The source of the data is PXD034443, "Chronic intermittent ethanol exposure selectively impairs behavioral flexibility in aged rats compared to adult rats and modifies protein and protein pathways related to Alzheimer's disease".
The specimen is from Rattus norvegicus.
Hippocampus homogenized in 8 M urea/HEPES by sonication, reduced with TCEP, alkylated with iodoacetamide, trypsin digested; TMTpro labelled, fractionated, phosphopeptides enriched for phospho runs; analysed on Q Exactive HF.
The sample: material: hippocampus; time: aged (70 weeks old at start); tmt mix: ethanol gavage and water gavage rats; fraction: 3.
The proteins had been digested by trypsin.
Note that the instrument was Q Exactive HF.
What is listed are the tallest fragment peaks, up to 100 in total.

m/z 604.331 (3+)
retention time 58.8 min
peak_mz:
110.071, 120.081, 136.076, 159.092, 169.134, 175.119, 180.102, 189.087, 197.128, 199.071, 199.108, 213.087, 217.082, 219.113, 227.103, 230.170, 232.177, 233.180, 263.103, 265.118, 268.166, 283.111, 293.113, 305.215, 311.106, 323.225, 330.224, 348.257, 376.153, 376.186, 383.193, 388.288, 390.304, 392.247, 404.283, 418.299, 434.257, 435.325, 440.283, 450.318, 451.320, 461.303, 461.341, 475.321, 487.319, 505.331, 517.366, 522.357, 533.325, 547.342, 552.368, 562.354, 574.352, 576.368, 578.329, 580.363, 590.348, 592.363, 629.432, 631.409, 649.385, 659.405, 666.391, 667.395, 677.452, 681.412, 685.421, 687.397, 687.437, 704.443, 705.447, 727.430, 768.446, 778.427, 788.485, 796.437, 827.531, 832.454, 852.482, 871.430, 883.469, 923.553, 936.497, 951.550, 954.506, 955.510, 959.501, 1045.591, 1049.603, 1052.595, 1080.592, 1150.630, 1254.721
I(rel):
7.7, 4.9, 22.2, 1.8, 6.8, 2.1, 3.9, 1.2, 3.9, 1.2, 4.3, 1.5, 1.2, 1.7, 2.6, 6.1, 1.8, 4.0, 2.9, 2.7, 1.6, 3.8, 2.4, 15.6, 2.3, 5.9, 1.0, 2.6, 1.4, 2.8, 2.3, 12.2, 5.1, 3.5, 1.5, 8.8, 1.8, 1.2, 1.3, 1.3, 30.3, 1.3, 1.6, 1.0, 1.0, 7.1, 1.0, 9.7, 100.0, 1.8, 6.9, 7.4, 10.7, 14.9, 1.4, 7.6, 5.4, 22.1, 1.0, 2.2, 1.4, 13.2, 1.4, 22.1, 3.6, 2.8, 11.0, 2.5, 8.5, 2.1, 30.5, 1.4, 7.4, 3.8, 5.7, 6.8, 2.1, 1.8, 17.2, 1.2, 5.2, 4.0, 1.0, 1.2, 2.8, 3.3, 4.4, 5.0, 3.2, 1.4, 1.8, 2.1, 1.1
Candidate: (+304.21)-SLSLM(+15.99)YESEK(+304.21)
Match probability: 0.99
Formula: C67[13C]14H133N13[15N]4O26S; Calculated mass: 1809.9679 Da; Share of listed intensity explained: 40%; Bonds covered: 9 of 9; Source protein: Synaptosomal-associated protein 29 (Snap29, F7FPA1); Location: 63-72; Organism: Rattus norvegicus
What each peak is:
| m/z | ion |
|---|---|
| 136.076 | Y immonium |
| 305.215 | intact tag |
| 392.247 | b1 |
| 451.320 | y1 |
| 487.319 | b2-18 |
| 505.331 | b2 |
| 562.354 | y2-18 |
| 574.352 | b3-18 |
| 580.363 | y2 |
| 592.363 | b3 |
| 649.385 | y3-18 |
| 667.395 | y3 |
| 677.452 | a4 |
| 687.437 | b4-18 |
| 705.447 | b4 |
| 778.427 | y4-18 |
| 788.485 | b5-64 |
| 796.437 | y4 |
| 852.482 | b5 |
| 951.550 | b6-64 |
| 959.501 | y5 |
| 1080.592 | b7-64 |